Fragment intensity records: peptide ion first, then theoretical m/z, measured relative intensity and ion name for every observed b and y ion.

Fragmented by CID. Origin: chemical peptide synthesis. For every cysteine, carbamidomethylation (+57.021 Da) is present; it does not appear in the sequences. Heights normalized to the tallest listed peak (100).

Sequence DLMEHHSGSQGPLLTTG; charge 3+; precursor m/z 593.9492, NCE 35
<pre>
[177.09:5] [y2]
[229.12:1] [b2]
[278.13:6] [y3]
[360.16:1] [b3]
[382.16:1] [b6^2]
[391.22:2] [y4]
[454.19:1] [b8^2]
[497.71:2] [b9^2]
[561.74:4] [b10^2]
[626.26:1] [b5]
[638.77:1] [b12^2]
[646.32:1] [y13^2]
[658.38:1] [y7]
[695.31:17] [b13^2]
[710.84:1] [y14^2]
[751.86:69] [b14^2]
[763.32:1] [b6]
[776.36:1] [y15^2]
[786.44:1] [y8]
[802.38:100] [b15^2]
[850.35:1] [b7]
[873.47:1] [y9]
[907.37:1] [b8]
[930.49:1] [y10]
[994.40:1] [b9]
[1017.52:1] [y11]
[1122.46:1] [b10]
[1179.48:1] [b11]
</pre>

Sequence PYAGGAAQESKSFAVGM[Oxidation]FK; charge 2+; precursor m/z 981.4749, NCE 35
<pre>
[294.18:7] [y2]
[332.16:9] [b3]
[389.18:7] [b4]
[441.22:6] [y3]
[446.20:11] [b5]
[498.24:51] [y4]
[517.24:26] [b6]
[559.29:2] [y10^2]
[574.27:1] [b12^2]
[588.28:29] [b7]
[597.31:24] [y5]
[623.81:2] [y11^2]
[668.34:30] [y6]
[683.33:1] [b14^2]
[716.34:28] [b8]
[723.36:5] [y13^2]
[732.86:3] [b15^2]
[758.88:6] [y14^2]
[761.37:4] [b16^2]
[787.39:20] [y15^2]
[815.41:47] [y7]
[815.90:47] [y16^2]
[834.89:7] [b17^2]
[845.38:45] [b9]
[851.42:97] [y17^2]
[902.44:56] [y8]
[908.42:18] [b18^2]
[932.41:33] [b10]
[932.95:33] [y18^2]
[1030.54:20] [y9]
[1060.51:41] [b11]
[1117.57:60] [y10]
[1147.54:11] [b12]
[1246.61:45] [y11]
[1294.61:37] [b13]
[1365.64:42] [b14]
[1374.67:29] [y12]
[1445.71:42] [y13]
[1464.71:100] [b15]
[1516.75:9] [y14]
[1521.73:10] [b16]
[1573.77:7] [y15]
[1630.79:11] [y16]
[1668.77:5] [b17]
[1701.83:4] [y17]
[1815.84:1] [b18]
[1864.89:1] [y18]
</pre>

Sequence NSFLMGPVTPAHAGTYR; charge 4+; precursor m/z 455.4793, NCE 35
<pre>
[175.12:2] [y1]
[202.08:13] [b2]
[220.12:1] [y3^2]
[235.45:2] [y6^3]
[259.13:1] [y7^3]
[284.15:2] [y5^2]
[291.48:3] [y8^3]
[338.18:2] [y2]
[349.15:17] [b3]
[358.19:3] [y10^3]
[388.20:1] [y7^2]
[390.54:100] [y11^3]
[409.55:76] [y12^3]
[439.23:20] [y3]
[462.23:14] [b4]
[487.25:56] [y9^2]
[490.92:15] [y14^3]
[496.25:5] [y4]
[536.78:24] [y10^2]
[567.29:2] [y5]
[568.96:6] [y16^3]
[585.31:25] [y11^2]
[593.28:13] [b5]
[613.82:28] [y12^2]
[626.81:4] [b12^2]
[650.30:21] [b6]
[662.33:3] [b13^2]
[679.34:4] [y13^2]
[690.84:2] [b14^2]
[735.88:1] [y14^2]
[747.35:3] [b7]
[775.38:1] [y7]
[809.41:1] [y15^2]
[846.42:1] [b8]
[947.47:1] [b9]
</pre>

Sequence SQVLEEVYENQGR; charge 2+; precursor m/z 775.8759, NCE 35
<pre>
[216.10:1] [b2]
[232.14:3] [y2]
[315.17:14] [b3]
[360.20:7] [y3]
[428.25:9] [b4]
[474.24:43] [y4]
[497.73:1] [y8^2]
[557.29:13] [b5]
[562.25:1] [y9^2]
[603.28:51] [y5]
[618.80:2] [y10^2]
[668.33:21] [y11^2]
[686.34:21] [b6]
[732.36:2] [y12^2]
[766.35:100] [y6]
[785.40:19] [b7]
[865.42:36] [y7]
[948.47:30] [b8]
[994.46:46] [y8]
[1077.51:36] [b9]
[1123.50:41] [y9]
[1191.55:7] [b10]
[1236.59:26] [y10]
[1319.61:18] [b11]
[1335.65:15] [y11]
[1376.63:5] [b12]
</pre>

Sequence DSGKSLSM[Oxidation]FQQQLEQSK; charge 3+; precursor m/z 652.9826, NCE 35
<pre>
[203.07:2] [b2]
[234.14:19] [y2]
[238.11:3] [b5^2]
[246.13:1] [y4^2]
[260.09:1] [b3]
[302.67:1] [y5^2]
[338.17:1] [b7^2]
[362.20:40] [y3]
[366.70:6] [y6^2]
[388.18:10] [b4]
[411.69:10] [b8^2]
[430.73:15] [y7^2]
[475.21:4] [b5]
[485.22:28] [b9^2]
[491.25:87] [y4]
[494.76:23] [y8^2]
[549.25:83] [b10^2]
[568.29:41] [y9^2]
[588.30:54] [b6]
[604.33:88] [y5]
[613.28:74] [b11^2]
[641.81:81] [y10^2]
[675.33:13] [b7]
[677.31:76] [b12^2]
[685.32:36] [y11^2]
[732.39:63] [y6]
[733.85:86] [b13^2]
[741.87:4] [y12^2]
[785.38:13] [y13^2]
[798.37:78] [b14^2]
[822.37:57] [b8]
[849.43:5] [y14^2]
[860.45:89] [y7]
[862.40:100] [b15^2]
[877.94:32] [y15^2]
[905.92:56] [b16^2]
[921.46:7] [y16^2]
[969.43:19] [b9]
[988.51:15] [y8]
[1097.49:20] [b10]
[1135.57:9] [y9]
[1225.55:5] [b11]
[1353.61:1] [b12]
[1466.69:1] [b13]
[1595.74:1] [b14]
</pre>